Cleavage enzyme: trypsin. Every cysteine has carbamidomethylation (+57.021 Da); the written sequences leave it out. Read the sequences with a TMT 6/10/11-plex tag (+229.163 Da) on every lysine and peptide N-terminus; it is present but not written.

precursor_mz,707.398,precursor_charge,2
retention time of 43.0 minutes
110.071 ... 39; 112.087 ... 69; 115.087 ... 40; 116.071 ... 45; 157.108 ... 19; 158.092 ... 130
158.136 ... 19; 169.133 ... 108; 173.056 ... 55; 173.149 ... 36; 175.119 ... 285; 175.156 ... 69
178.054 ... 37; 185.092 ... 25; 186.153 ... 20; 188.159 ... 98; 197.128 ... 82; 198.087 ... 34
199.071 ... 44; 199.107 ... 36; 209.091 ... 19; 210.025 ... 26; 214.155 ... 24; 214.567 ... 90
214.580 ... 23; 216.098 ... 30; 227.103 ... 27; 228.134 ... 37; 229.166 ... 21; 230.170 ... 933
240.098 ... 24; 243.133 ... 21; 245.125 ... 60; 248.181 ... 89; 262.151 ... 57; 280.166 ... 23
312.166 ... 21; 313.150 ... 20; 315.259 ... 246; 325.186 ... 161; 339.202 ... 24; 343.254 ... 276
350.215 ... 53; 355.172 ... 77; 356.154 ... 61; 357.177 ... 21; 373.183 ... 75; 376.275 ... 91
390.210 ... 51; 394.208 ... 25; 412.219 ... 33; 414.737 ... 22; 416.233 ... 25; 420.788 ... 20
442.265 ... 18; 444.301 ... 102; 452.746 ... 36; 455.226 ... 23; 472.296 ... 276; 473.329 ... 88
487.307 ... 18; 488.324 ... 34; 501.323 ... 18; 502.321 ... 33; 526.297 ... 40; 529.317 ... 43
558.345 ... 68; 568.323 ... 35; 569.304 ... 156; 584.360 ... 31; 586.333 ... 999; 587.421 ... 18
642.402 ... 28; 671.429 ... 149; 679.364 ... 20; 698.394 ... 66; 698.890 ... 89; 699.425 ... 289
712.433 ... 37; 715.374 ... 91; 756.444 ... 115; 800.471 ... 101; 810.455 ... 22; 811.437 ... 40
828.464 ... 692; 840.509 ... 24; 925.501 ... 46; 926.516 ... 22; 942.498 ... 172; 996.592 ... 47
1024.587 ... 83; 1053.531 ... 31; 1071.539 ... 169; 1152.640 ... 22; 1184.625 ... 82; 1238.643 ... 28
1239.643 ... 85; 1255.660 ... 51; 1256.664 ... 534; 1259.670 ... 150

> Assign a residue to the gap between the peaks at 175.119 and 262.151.
The gap is 87.032, which matches serine (S), residue mass 87.032.

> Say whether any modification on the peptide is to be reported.
The answer is no.

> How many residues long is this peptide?
10 residues in total.

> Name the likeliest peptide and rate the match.
#1 LENIEPVQSR (confidence 99%)

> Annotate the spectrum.
175.119: y1, 262.151: y2, 390.210: y3, 715.374: y6, 414.737: y7^2+, 942.498: y8, 1071.539: y9, 343.254: b1, 472.296: b2, 586.333: b3, 699.425: b4, 828.464: b5, 1024.587: b7, 1152.640: b8, 157.108: y1-H2O, 158.092: y1-NH3, 245.125: y2-NH3, 373.183: y3-NH3, 1053.531: y9-H2O, 568.323: b3-H2O, 810.455: b5-H2O, 811.437: b5-NH3, 315.259: a1, 444.301: a2, 558.345: a3, 671.429: a4, 800.471: a5, 996.592: a7, 698.394: precursor-H2O^2+, 698.890: precursor-NH3^2+, 169.133: int. PV-CO, 197.128: int. PV, 198.087: int. QS-H2O, 199.107: int. EP-CO, 209.091: int. EP-H2O, 216.098: int. QS, 227.103: int. EP, 228.134: int. NI, 243.133: int. IE, 325.186: int. PVQ, 357.177: int. ENI, 412.219: int. PVQS, 112.087: immonium R-NH3, 230.170: whole tag